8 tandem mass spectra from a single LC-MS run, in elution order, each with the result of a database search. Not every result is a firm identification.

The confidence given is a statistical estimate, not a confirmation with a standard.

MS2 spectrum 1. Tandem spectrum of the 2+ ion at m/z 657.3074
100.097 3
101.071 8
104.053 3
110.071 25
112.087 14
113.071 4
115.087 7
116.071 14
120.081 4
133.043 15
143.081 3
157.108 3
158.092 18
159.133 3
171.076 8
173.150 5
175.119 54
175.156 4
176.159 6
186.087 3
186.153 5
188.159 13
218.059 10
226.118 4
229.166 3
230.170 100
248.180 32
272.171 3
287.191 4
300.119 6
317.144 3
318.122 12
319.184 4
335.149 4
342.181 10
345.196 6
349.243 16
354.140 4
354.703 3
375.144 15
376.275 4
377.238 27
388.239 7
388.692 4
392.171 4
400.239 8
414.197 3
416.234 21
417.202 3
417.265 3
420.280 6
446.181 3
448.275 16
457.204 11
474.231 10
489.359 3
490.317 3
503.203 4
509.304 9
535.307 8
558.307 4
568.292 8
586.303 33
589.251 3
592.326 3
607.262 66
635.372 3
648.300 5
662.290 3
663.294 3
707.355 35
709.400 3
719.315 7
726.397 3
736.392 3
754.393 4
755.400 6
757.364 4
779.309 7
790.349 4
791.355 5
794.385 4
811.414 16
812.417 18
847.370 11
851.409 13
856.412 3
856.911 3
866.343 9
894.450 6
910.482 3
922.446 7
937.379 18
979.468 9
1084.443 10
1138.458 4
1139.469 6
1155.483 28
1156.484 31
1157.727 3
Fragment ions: 175.119 -> y1+ | 335.149 -> y2+ | 392.171 -> y3+ | 607.262 -> y6+ | 779.309 -> y8+ | 866.343 -> y9+ | 937.379 -> y10+ | 377.238 -> b1+ | 448.275 -> b2+ | 535.307 -> b3+ | 592.326 -> b4+ | 707.355 -> b5+ | 794.385 -> b6+ | 851.409 -> b7+ | 922.446 -> b8+ | 979.468 -> b9+ | 157.108 -> y1-H2O+ | 158.092 -> y1-NH3+ | 318.122 -> y2-NH3+ | 375.144 -> y3-NH3+ | 446.181 -> y4-NH3+ | 503.203 -> y5-NH3+ | 589.251 -> y6-H2O+ | 349.243 -> a1+ | 420.280 -> a2+ | 894.450 -> a8+ | 648.300 -> parent-H2O++ | 186.087 -> internal-GAG | 112.087 -> imm(R-NH3) | 120.081 -> imm(F) | 133.043 -> imm(C(cam)) | 230.170 -> intact tag
Best hit: [TMT6plex]-FASGDSGAGC[Carbamidomethyl]R (confidence 99%)
Theoretical neutral mass: 1312.6033 Da; Mass error: -2.3 ppm; From protein: Tripeptidyl-peptidase 1 (TPP1, A0A669D741); Protein's organism: Oreochromis niloticus; Peptide ends: one end was not made by the enzyme

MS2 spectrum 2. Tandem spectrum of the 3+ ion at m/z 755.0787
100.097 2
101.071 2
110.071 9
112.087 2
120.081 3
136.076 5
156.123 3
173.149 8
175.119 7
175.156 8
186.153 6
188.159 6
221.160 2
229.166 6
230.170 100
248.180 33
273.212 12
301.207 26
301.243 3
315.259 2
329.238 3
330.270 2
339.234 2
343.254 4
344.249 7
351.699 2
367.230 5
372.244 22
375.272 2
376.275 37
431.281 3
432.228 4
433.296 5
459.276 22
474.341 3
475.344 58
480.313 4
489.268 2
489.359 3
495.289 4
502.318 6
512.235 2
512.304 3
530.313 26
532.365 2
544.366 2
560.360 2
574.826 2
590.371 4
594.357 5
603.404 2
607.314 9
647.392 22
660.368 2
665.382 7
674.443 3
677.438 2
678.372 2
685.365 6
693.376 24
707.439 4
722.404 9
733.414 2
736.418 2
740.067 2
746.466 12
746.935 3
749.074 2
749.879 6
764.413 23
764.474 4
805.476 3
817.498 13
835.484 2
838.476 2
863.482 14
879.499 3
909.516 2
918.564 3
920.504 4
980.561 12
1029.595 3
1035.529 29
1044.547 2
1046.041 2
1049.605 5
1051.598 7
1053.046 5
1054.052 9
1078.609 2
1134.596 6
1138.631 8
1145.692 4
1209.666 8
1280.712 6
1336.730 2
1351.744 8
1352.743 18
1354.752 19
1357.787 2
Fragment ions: 376.275 -> y1+ | 489.359 -> y2+ | 677.438 -> y4+ | 764.474 -> y5+ | 879.499 -> y6+ | 1049.605 -> y8+ | 329.238 -> b1+ | 489.268 -> b2+ | 351.699 -> b4++ | 607.314 -> b9++ | 749.879 -> b12++ | 746.466 -> y5-H2O+ | 685.365 -> b4-NH3+ | 301.243 -> a1+ | 749.074 -> parent-NH3+++ | 112.087 -> imm(R-NH3) | 230.170 -> intact tag
Best hit: [TMT6plex]-VC[Carbamidomethyl]GRPPTTDGIDSSTLK[TMT6plex] with an M+1 precursor (confidence 90%)
Theoretical neutral mass: 2261.2091 Da; From protein: Beta-2-glycoprotein 1 (APOH, I3JH21); Protein's organism: Oreochromis niloticus

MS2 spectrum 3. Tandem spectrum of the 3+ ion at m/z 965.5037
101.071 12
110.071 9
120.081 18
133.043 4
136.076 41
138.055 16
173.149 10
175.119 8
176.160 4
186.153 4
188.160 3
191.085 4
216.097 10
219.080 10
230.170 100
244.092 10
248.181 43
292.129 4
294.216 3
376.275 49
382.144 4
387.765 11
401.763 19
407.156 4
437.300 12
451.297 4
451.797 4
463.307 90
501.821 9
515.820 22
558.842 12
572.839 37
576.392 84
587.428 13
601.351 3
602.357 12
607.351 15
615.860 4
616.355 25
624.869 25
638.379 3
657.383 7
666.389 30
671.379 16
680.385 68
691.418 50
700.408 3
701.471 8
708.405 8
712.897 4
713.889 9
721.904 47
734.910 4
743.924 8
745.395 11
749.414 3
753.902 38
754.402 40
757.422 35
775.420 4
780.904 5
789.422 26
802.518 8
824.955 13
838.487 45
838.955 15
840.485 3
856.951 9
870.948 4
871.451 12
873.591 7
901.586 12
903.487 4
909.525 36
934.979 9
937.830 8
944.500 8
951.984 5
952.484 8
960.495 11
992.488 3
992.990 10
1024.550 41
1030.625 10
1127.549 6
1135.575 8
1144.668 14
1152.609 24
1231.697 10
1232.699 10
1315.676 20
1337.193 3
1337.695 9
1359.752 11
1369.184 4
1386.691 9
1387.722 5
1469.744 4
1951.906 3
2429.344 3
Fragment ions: 376.275 -> y1+ | 463.307 -> y2+ | 576.392 -> y3+ | 691.418 -> y4+ | 838.487 -> y5+ | 909.525 -> y6+ | 1024.550 -> y7+ | 1152.609 -> y8+ | 1315.676 -> y9+ | 587.428 -> b1+ | 294.216 -> b1++ | 701.471 -> b2+ | 802.518 -> b3+ | 401.763 -> b3++ | 901.586 -> b4+ | 451.297 -> b4++ | 1030.625 -> b5+ | 515.820 -> b5++ | 1144.668 -> b6+ | 572.839 -> b6++ | 1231.697 -> b7+ | 616.355 -> b7++ | 1359.752 -> b8+ | 680.385 -> b8++ | 753.902 -> b9++ | 789.422 -> b10++ | 870.948 -> b11++ | 934.979 -> b12++ | 992.488 -> b13++ | 1135.575 -> y8-NH3+ | 1469.744 -> y11-CH4SO+ | 607.351 -> b7-H2O++ | 671.379 -> b8-H2O++ | 745.395 -> b9-NH3++ | 780.904 -> b10-NH3++ | 873.591 -> a4+ | 191.085 -> internal-M[Oxidation]A-CO | 216.097 -> internal-NT | 219.080 -> internal-M[Oxidation]A | 244.092 -> internal-EN | 292.129 -> internal-YQ | 382.144 -> internal-M[Oxidation]AY | 407.156 -> internal-YQD | 101.071 -> imm(Q) | 120.081 -> imm(F) | 136.076 -> imm(Y) | 230.170 -> intact tag | 451.797 -> b4++ M+1 | 754.402 -> b9++ M+1 | 871.451 -> b11++ M+1 | 992.990 -> b13++ M+1 | 1232.699 -> b7+ M+1
Best hit: [TMT6plex]-K[TMT6plex]NTVENSQM[Oxidation]AYQDAFDISK[TMT6plex] with an M+2 precursor (confidence 99%)
Theoretical neutral mass: 2891.4944 Da; From protein: Tyrosine 3-monooxygenase/tryptophan 5-monooxygenase activation protein, beta polypeptide a (YWHAB, A0A669C4V7); Protein's organism: Oreochromis niloticus

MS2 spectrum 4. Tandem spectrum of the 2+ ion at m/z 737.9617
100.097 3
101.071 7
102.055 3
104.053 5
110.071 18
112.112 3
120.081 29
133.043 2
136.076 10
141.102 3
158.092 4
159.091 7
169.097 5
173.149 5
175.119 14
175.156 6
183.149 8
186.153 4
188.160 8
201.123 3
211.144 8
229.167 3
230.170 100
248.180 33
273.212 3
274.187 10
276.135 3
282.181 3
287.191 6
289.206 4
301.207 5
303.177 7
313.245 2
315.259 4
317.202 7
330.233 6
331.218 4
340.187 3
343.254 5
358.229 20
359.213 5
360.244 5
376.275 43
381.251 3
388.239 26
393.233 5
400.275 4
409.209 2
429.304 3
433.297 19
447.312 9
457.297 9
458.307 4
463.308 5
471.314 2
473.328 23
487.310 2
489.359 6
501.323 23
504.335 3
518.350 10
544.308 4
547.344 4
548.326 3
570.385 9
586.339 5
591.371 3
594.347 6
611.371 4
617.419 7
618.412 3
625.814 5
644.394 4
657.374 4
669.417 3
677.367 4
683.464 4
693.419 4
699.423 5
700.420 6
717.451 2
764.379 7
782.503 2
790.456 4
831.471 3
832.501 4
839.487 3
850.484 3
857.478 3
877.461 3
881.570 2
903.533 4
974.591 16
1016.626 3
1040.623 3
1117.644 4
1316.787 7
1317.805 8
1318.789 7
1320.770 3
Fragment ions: 376.275 -> y1+ | 433.297 -> y2+ | 548.326 -> y3+ | 677.367 -> y4+ | 790.456 -> y5+ | 903.533 -> y6+ | 1016.626 -> y7+ | 287.191 -> b1+ | 358.229 -> b2+ | 457.297 -> b3+ | 570.385 -> b4+ | 683.464 -> b5+ | 1040.623 -> b8+ | 330.233 -> a2+ | 429.304 -> a3+ | 102.055 -> imm(E) | 230.170 -> intact tag
Best hit: [TMT6plex]-GAVLLLEDGK[TMT6plex] with an M+2 precursor (confidence 99%)
Theoretical neutral mass: 1471.9016 Da; From protein: Uncharacterized protein (A0A669D5X2); Protein's organism: Oreochromis niloticus

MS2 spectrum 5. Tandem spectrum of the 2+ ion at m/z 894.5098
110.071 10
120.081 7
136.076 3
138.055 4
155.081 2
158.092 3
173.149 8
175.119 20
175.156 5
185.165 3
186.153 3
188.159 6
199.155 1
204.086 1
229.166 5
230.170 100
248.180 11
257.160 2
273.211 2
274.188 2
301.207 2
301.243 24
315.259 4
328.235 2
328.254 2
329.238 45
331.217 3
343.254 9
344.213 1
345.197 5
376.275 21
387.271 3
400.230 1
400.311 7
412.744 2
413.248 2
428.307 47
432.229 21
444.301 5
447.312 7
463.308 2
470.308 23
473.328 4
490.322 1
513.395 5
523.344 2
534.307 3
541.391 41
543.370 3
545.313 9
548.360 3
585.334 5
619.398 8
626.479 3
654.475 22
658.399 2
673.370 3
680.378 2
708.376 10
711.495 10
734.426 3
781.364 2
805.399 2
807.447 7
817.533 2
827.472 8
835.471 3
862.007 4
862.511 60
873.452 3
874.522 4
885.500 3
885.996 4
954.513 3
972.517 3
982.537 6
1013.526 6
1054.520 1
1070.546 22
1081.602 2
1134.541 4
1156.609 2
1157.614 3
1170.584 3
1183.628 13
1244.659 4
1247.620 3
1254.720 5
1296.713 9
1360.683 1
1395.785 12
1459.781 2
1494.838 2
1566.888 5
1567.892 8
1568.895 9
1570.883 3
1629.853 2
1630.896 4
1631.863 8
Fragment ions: 175.119 -> y1+ | 274.188 -> y2+ | 387.271 -> y3+ | 534.307 -> y4+ | 1134.541 -> y10+ | 1247.620 -> y11+ | 1459.781 -> y13+ | 329.238 -> b1+ | 428.307 -> b2+ | 541.391 -> b3+ | 654.475 -> b4+ | 711.495 -> b5+ | 1254.720 -> b10+ | 158.092 -> y1-NH3+ | 257.160 -> y2-NH3+ | 470.308 -> y4-CH4SO+ | 585.334 -> y5-CH4SO+ | 1013.526 -> y9-CH4SO+ | 1070.546 -> y10-CH4SO+ | 1183.628 -> y11-CH4SO+ | 1296.713 -> y12-CH4SO+ | 1395.785 -> y13-CH4SO+ | 301.243 -> a1+ | 400.311 -> a2+ | 513.395 -> a3+ | 626.479 -> a4+ | 862.511 -> parent-CH4SO++ | 885.500 -> parent-H2O++ | 885.996 -> parent-NH3++ | 230.170 -> intact tag
Best hit: [TMT6plex]-VVILGPTTEDM[Oxidation]LVR (confidence 75%); other (confidence 25%)

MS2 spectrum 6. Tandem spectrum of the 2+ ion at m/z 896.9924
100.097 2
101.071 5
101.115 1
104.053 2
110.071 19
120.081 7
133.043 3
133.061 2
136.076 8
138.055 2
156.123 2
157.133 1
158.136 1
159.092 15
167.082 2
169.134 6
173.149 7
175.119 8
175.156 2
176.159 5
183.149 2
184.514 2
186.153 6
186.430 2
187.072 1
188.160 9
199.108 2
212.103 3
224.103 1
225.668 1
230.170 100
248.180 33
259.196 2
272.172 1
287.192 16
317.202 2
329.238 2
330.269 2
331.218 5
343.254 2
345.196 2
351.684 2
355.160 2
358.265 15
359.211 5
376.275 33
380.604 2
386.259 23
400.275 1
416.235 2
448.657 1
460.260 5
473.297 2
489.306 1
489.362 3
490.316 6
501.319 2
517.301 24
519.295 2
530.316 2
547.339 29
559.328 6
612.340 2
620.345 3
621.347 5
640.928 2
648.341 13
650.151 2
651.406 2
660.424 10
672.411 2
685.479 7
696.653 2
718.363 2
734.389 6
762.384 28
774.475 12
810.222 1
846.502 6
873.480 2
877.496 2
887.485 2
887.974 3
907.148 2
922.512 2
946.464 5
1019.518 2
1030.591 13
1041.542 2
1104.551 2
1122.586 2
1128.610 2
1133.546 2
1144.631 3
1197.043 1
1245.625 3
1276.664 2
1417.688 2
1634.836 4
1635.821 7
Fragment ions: 376.275 -> y1+ | 490.316 -> y2+ | 547.339 -> y3+ | 660.424 -> y4+ | 846.502 -> y5+ | 1030.591 -> y7+ | 1144.631 -> y8+ | 287.192 -> b1+ | 386.259 -> b2+ | 517.301 -> b3+ | 648.341 -> b4+ | 762.384 -> b5+ | 946.464 -> b7+ | 1245.625 -> b9+ | 473.297 -> y2-NH3+ | 530.316 -> y3-NH3+ | 259.196 -> a1+ | 358.265 -> a2+ | 489.306 -> a3+ | 620.345 -> a4+ | 734.389 -> a5+ | 887.485 -> parent-H2O++ | 887.974 -> parent-NH3++ | 212.103 -> internal-NP | 104.053 -> imm(M) | 159.092 -> imm(W) | 230.170 -> intact tag | 621.347 -> a4+ M+1
Best hit: [TMT6plex]-GVMMNPSWIGNK[TMT6plex] with an M+1 precursor (confidence 99%)
Theoretical neutral mass: 1790.9577 Da; From protein: Desmocollin 1 (DSC2, A0A669D6H6); Protein's organism: Oreochromis niloticus

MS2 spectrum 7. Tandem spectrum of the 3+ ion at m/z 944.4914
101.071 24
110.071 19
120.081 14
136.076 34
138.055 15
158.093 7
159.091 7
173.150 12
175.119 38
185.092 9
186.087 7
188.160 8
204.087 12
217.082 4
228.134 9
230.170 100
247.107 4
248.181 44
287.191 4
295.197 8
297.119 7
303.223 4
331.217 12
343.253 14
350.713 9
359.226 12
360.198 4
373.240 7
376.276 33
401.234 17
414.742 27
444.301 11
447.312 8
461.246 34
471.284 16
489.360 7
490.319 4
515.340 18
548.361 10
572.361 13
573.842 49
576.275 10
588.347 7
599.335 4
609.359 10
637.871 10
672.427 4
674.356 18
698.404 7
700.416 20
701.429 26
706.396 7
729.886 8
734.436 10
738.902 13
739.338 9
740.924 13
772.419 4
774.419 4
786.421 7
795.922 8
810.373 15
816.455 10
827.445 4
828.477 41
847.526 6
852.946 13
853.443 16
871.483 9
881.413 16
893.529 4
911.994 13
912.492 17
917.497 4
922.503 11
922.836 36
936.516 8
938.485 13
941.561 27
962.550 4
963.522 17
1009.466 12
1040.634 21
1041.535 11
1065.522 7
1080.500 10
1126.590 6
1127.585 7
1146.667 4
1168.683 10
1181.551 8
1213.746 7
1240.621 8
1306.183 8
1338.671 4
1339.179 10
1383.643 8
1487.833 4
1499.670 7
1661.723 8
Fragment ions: 175.119 -> y1+ | 588.347 -> y5+ | 701.429 -> y6+ | 816.455 -> y7+ | 963.522 -> y8+ | 1126.590 -> y9+ | 1240.621 -> y10+ | 1146.667 -> b6+ | 573.842 -> b6++ | 609.359 -> b7++ | 637.871 -> b8++ | 738.902 -> b10++ | 795.922 -> b11++ | 852.946 -> b12++ | 1065.522 -> b15++ | 158.093 -> y1-NH3+ | 729.886 -> b10-H2O++ | 331.217 -> a1+ | 938.485 -> parent-NH3+++ | 101.071 -> imm(Q) | 120.081 -> imm(F) | 136.076 -> imm(Y) | 230.170 -> intact tag | 853.443 -> b12++ M+1 | 1127.585 -> y9+ M+1
Best hit: [TMT6plex]-EK[TMT6plex]LTTDAGSDNNYFDLAQTLR with an M+1 precursor (confidence 99%)
Theoretical neutral mass: 2829.4550 Da

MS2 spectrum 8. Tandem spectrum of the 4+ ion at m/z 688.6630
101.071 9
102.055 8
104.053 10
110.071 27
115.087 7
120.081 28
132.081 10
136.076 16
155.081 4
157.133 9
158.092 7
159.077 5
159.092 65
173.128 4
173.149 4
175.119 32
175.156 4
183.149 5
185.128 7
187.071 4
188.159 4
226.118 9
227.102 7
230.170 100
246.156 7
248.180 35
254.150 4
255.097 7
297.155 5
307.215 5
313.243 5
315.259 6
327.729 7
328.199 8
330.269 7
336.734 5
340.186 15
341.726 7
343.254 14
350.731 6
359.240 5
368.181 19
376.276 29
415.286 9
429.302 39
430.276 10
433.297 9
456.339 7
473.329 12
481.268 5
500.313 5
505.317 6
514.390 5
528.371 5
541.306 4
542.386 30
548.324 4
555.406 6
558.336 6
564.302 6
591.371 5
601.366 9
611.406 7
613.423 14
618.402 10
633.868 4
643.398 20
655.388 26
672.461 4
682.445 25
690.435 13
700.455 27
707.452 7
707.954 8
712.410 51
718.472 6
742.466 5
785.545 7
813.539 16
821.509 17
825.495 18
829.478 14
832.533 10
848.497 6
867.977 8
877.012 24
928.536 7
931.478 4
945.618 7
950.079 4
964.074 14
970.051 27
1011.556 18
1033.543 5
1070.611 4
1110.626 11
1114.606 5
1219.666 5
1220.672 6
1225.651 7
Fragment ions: 175.119 -> y1+ | 246.156 -> y2+ | 359.240 -> y3+ | 430.276 -> y4+ | 558.336 -> y5+ | 655.388 -> y6+ | 328.199 -> y6++ | 712.410 -> y7+ | 825.495 -> y8+ | 1011.556 -> y10+ | 1110.626 -> y11+ | 1225.651 -> y12+ | 848.497 -> y14++ | 877.012 -> y15++ | 970.051 -> y16++ | 429.302 -> b2+ | 542.386 -> b3+ | 613.423 -> b4+ | 307.215 -> b4++ | 700.455 -> b5+ | 350.731 -> b5++ | 813.539 -> b6+ | 500.313 -> b7++ | 707.452 -> b9++ | 821.509 -> b11++ | 964.074 -> b14++ | 158.092 -> y1-NH3+ | 541.306 -> y5-NH3+ | 682.445 -> b5-H2O+ | 341.726 -> b5-H2O++ | 330.269 -> a1+ | 514.390 -> a3+ | 672.461 -> a5+ | 785.545 -> a6+ | 155.081 -> internal-GP | 157.133 -> internal-AI-CO | 159.077 -> internal-AS | 185.128 -> internal-AI | 187.071 -> internal-GE | 226.118 -> internal-PQ | 297.155 -> internal-PQA | 415.286 -> internal-GK[TMT6plex] | 528.371 -> internal-GK[TMT6plex]I | 601.366 -> internal-WGK[TMT6plex] | 643.398 -> internal-GK[TMT6plex]ID | 101.071 -> imm(Q) | 102.055 -> imm(E) | 159.092 -> imm(W) | 230.170 -> intact tag | 707.954 -> b9++ M+1
Best hit: K[TMT6plex]AIASLWGK[TMT6plex]IDVGEIGPQALAR (confidence 99%)
Theoretical neutral mass: 2750.6213 Da; Mass error: +0.6 ppm; From protein: Hemoglobin subunit epsilon 1 (HBE1, A0A669B8U4); Protein's organism: Oreochromis niloticus

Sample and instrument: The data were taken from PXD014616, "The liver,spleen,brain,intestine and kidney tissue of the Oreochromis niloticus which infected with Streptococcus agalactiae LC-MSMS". Taxonomy: Oreochromis niloticus niloticus. For digestion, trypsin was used. Spectra from Q Exactive, fragmentation method HCD.